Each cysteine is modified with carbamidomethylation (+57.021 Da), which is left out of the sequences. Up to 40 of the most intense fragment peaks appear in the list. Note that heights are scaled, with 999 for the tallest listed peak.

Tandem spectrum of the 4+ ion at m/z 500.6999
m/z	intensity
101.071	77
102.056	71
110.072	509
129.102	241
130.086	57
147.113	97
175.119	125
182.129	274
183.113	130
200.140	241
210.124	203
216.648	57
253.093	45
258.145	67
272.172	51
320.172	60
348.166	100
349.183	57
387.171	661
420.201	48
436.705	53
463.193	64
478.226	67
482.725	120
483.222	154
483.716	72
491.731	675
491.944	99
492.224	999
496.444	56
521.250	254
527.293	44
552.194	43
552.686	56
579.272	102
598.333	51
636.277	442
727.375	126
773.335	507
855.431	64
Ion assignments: 175.119 -> y1, 349.183 -> y3, 478.226 -> y4, 579.272 -> y5, 552.194 -> b9-H2O^2, 552.686 -> b9-NH3^2, 101.071 -> a1, 496.444 -> prec-NH3^4, 102.056 -> immonium E, 110.072 -> immonium H
Putative peptide: QPHCCHGDEYHTESSR (probable, 90%)
Explained intensity: 16% | Bond coverage: 4 of 15 | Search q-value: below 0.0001 | Protein match: RIMS-binding protein 2 (RIMBP2, O15034) | Residues: 734-749 | Species: Homo sapiens | Measured neutral mass: 1998.770 Da | Stretches of unproven order: Q1-H11
Another precursor seems to contribute: RQEIAEQK, 2+, precursor 501.27. Ions: 147.113 -> y1, 527.293 -> b4, 598.333 -> b5, 727.375 -> b6, 855.431 -> b7

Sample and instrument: Organism(s): Homo sapiens. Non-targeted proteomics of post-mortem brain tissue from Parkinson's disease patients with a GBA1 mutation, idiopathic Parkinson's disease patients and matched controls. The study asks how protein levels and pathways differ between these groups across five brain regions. Experimental condition: material: brain tissue; clinical group: idiopathic Parkinson's disease. The peptides result from digestion with trypsin. Peptides were fragmented with HCD and the spectra were recorded on Q Exactive HF.